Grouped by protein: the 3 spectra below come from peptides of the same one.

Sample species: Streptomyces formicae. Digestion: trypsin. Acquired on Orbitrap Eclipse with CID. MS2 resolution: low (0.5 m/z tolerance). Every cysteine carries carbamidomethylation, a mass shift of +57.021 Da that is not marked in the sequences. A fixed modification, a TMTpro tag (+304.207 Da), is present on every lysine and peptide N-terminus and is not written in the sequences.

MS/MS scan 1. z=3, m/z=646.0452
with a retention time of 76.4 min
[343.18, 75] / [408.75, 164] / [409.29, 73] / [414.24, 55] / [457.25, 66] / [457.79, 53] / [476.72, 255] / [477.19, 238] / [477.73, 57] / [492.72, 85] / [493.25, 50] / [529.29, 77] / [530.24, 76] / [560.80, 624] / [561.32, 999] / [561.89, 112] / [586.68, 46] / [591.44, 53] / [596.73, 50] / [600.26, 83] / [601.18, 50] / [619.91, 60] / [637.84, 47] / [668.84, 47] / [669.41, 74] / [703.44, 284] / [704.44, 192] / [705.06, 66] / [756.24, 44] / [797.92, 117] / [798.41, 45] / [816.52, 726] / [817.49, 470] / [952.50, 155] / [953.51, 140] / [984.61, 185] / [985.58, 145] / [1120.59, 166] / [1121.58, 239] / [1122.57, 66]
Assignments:
343.18,y3 +PAR
414.24,y4 +A
529.29,y5 +D
600.26,y6 +A
952.50,y10
476.72,y10²⁺
1120.59,y12 +PA
560.80,y12²⁺
703.44,b4
816.52,b5 +I
408.75,b5²⁺
984.61,b7 +PA
668.84,b11²⁺
797.92,b14²⁺ +ADA
798.41,b5-H2O
817.49,b5 M+1
985.58,b7 M+1
Possible peptides:
1. VVAEIPAPVGVADAPAR [confident]

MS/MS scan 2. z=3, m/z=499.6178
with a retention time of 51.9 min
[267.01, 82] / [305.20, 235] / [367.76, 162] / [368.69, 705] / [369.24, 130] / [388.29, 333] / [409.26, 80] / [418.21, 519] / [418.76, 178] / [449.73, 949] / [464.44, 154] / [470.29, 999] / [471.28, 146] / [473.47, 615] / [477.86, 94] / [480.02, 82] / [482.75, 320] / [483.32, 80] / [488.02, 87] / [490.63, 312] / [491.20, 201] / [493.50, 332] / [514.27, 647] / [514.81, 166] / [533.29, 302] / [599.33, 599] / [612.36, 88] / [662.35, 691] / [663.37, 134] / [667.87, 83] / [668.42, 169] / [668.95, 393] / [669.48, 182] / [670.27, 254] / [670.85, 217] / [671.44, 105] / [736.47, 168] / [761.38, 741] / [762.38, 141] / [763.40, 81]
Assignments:
470.29,y4
599.33,y5 +E
736.47,y6 +H
368.69,y6²⁺
482.75,y8²⁺ +EV
533.29,b2 +ID
662.35,b3 +E
761.38,b4 +V
449.73,b5²⁺ +H
514.27,b6²⁺ +E
612.36,b8²⁺ +PV
418.21,y7²⁺ or b1
493.50,p-H2O³⁺
471.28,y4 M+1
663.37,b3 M+1
762.38,b4 M+1
Possible peptides:
1. IDEVHEPVVR [confident]

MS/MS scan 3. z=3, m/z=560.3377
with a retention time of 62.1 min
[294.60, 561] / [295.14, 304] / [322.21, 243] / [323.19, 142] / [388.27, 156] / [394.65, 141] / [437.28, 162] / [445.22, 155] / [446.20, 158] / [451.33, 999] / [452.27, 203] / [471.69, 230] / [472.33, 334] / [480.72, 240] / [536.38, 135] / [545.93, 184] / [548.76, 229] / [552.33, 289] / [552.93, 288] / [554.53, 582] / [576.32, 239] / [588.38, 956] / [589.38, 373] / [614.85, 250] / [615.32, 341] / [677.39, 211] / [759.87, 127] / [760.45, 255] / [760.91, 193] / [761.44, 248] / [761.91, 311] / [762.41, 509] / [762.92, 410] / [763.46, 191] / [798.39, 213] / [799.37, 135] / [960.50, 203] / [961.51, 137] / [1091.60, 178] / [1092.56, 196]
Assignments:
451.33,y1 +K
588.38,y2 +H
294.60,y2²⁺
445.22,y5²⁺ +TSL
552.33,y7²⁺ +TI
576.32,b3 +VGD
677.39,b4 +T
446.20,b6²⁺ +IT
1091.60,b8 +SL
615.32,b9²⁺ +H
960.50,b7-H2O
480.72,b7-H2O²⁺
554.53,p-H2O³⁺
452.27,y1 M+1
589.38,y2 M+1
961.51,b7-H2O M+1
Possible peptides:
1. VGDTITSLHK [confident]

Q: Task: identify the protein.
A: Elongation factor 4 (lepA, A0A291Q854).

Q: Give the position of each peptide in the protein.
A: VVAEIPAPVGVADAPAR (195-211), VGDTITSLHK (289-298), IDEVHEPVVR (414-423).

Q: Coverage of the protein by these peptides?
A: 37 of 623 residues covered (6%).